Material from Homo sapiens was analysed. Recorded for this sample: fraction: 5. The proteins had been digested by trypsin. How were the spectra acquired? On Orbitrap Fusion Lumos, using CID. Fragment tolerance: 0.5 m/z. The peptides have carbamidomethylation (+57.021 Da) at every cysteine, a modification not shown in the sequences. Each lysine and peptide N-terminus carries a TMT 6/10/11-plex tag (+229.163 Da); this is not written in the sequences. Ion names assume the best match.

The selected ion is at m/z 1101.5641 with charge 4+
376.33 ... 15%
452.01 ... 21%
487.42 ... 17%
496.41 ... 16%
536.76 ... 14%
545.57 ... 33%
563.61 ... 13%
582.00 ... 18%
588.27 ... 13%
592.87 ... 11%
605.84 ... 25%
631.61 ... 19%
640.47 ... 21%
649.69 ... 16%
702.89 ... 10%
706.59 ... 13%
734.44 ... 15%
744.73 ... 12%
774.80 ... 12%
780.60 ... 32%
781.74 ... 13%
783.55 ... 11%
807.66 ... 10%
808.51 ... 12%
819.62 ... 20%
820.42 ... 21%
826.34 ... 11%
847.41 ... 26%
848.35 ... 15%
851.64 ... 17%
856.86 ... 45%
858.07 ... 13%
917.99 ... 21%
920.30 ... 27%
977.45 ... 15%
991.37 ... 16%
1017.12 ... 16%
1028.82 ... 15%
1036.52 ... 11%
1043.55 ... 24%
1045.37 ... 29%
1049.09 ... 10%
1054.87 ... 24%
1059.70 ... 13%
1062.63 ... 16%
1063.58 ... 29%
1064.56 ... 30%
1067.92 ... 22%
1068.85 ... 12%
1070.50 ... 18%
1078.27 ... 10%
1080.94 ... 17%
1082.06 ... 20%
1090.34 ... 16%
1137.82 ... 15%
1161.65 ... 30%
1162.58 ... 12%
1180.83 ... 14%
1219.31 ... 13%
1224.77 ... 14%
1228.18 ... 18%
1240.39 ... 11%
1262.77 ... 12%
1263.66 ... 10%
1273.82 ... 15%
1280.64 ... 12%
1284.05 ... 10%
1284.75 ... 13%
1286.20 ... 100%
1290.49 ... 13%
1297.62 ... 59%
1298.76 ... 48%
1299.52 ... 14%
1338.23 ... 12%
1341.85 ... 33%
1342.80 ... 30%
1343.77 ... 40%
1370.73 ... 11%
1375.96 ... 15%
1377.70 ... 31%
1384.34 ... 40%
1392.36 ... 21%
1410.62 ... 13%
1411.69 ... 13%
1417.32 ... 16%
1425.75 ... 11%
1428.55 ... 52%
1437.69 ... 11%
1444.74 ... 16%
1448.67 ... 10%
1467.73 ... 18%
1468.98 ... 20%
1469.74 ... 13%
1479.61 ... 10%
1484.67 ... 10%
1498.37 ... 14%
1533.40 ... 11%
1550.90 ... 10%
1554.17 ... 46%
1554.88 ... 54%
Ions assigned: y1 +K = 376.33, y5 = 847.41, y7 +SE = 1063.58, y9 +PH = 1297.62, y10 +L = 1410.62, y11 +G = 1467.73, y19(3+) = 856.86, y20(2+) +D = 1341.85, y21(2+) +A = 1377.70, b8 = 920.30, b9 +A = 991.37, b11 +VA = 1161.65, b26(2+) = 1468.98, b28(2+) +GL = 1554.17, b36(3+) = 1343.77, y9-NH3 = 1280.64, y13(2+) or b7 = 819.62, y5 M+1 = 848.35, b11 M+1 = 1162.58, y9 M+1 = 1298.76, y10 M+1 = 1411.69
Interpretation: TGGMEGGTAVATSSLTADNDFKPVGIGLPHSENNQDK
Match probability: 90%
Chemical formula: C179[13C]12H307N48[15N]3O65S; Monoisotopic mass: 4402.2319 Da; Matched intensity: 29%; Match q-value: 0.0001; Organism: Homo sapiens